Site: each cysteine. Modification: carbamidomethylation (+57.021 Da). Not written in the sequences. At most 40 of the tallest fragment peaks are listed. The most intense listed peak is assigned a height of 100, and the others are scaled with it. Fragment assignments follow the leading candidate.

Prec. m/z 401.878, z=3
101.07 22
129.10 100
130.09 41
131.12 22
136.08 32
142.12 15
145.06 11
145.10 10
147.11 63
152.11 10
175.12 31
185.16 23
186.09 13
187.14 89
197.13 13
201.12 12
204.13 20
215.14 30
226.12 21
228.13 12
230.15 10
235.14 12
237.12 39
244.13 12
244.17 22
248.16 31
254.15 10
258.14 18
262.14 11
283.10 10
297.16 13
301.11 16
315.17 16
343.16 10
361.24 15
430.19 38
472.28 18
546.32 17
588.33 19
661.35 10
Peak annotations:
* 147.11 = y1 +K
* 248.16 = y2 +T
* 361.24 = y3 +L
* 546.32 = y5 +GQ
* 661.35 = y6 +D
* 244.13 = b2 +DK
* 315.17 = b3 +A
* 430.19 = b4 +D
* 129.10 = y1-H2O
* 130.09 = y1-NH3
* 230.15 = y2-H2O
* 472.28 = y4-NH3
* 226.12 = b2-H2O
* 297.16 = b3-H2O
* 301.11 = int(DGQ)
* 101.07 = immonium Q
Top candidate: DKADLDGQLTK
P(correct): 0.99
Close rivals: none close
Monoisotopic mass: 1202.6143 Da
Explained intensity: 47%
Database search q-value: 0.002
Protein match: Thioredoxin-2 (Trx2, Q9V429)
Position in protein: 7-17
Protein's organism: Drosophila melanogaster
Observed mass: 1202.612 Da

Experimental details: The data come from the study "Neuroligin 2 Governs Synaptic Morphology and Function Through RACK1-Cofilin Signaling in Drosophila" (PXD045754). The sample under study is from Drosophila melanogaster. The study asks how Drosophila Neuroligin 2 (DNlg2) controls F-actin assembly at the neuromuscular junction. Mass spectrometry was used to find DNlg2-interacting proteins. One experiment used GFP-Trap pull-down of EGFP-tagged DNlg2 against a GFP-only control. The other used GST pull-downs of the extracellular and intracellular DNlg2 fragments incubated with adult fly head lysate. Conditions of this sample: extract: affinity pull-down. Cleaved with trypsin. The measurements used Q Exactive as the mass spectrometer and HCD for fragmentation.